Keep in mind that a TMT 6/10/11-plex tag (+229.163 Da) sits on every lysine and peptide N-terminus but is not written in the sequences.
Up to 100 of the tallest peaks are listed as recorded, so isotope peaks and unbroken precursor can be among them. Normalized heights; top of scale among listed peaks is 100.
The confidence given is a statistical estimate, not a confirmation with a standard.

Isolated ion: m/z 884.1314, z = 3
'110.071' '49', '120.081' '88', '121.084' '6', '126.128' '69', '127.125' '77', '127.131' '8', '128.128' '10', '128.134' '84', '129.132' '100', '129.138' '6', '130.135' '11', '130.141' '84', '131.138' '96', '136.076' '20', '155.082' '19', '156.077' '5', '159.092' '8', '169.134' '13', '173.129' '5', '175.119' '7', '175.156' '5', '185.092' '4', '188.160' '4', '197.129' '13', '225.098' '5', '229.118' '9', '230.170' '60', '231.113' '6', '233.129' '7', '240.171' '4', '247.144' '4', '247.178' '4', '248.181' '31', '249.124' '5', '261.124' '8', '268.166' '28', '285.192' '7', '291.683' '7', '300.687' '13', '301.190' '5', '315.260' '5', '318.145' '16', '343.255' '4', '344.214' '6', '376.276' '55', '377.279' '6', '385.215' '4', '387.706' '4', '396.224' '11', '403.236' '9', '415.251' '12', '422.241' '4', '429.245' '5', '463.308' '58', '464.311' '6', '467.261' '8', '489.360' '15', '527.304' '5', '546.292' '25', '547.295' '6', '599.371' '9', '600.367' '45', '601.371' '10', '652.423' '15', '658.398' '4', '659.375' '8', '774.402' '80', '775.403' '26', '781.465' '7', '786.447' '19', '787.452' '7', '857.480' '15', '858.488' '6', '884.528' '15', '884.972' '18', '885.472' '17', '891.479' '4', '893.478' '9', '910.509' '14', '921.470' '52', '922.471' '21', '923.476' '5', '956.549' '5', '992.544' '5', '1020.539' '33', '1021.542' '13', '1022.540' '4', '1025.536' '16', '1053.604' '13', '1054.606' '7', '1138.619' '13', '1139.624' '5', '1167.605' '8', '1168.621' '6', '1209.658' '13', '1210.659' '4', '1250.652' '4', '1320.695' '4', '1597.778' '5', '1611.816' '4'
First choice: NAMLDFVFTVDDPVAWHSK
ID confidence: almost certain
PTMs: only the fixed ones; Formula: C117[13C]8H186N26[15N]2O33S; Monoisotopic mass: 2649.3667 Da; Error: +2.1 ppm; Bonds covered: 15 of 18; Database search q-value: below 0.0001; From protein: Phosphatidate cytidylyltransferase, mitochondrial (TAMM41, Q96BW9); Protein positions: 46-64; Taxon: Homo sapiens; Precursor neutral mass: 2649.372 Da; Residues whose order the peaks leave open: T9-D12
Assignments: 110.071 imm H, 120.081 imm F, 121.084 imm F+i, 126.128 reporter ion, 127.125 reporter ion, 127.131 reporter ion, 128.128 reporter ion, 128.134 reporter ion, 129.132 reporter ion, 129.138 reporter ion, 130.135 reporter ion, 130.141 reporter ion, 131.138 reporter ion, 159.092 imm W, 169.134 internal PV-28, 197.129 internal PV, 225.098 internal HS, 229.118 internal LD, 230.170 tag ion, 231.113 internal FT-18, 247.144 internal FV, 249.124 internal FT, 268.166 internal PVA, 291.683 y3-18^2, 300.687 y3^2, 301.190 y3^2+i, 344.214 b1, 376.276 y1, 377.279 y1+i, 385.215 y4-17^2, 415.251 b2, 429.245 y5^2, 463.308 y2, 464.311 y2+i, 527.304 y7^2, 546.292 b3, 547.295 b3+i, 600.367 y3, 601.371 y3+i, 659.375 b4, 774.402 b5, 775.403 b5+i, 786.447 y4, 787.452 y4+i, 857.480 y5, 858.488 y5+i, 893.478 a6, 921.470 b6, 922.471 b6+i, 923.476 b6+2i, 956.549 y6, 992.544 a7, 1020.539 b7, 1021.542 b7+i, 1022.540 b7+2i, 1053.604 y7, 1054.606 y7+i, 1167.605 b8, 1250.652 b9-18, 1597.778 b12

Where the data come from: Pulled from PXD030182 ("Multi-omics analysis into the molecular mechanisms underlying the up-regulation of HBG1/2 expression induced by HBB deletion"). The sample comes from Homo sapiens. FASP trypsin digestion, 6-plex TMT labelling, HPLC peptide fractionation, TiO2 phosphopeptide enrichment; nano-LC (EASY-nLC 1000) C18 gradient with formic acid/acetonitrile, Orbitrap Exploris 480, DDA top-15 HCD. Conditions of this sample: strain: HUDEP2; material: cells; mixed conditions: wild type and HBB knockout. The protein sample was treated with trypsin for digestion. Precursors were fragmented using HCD.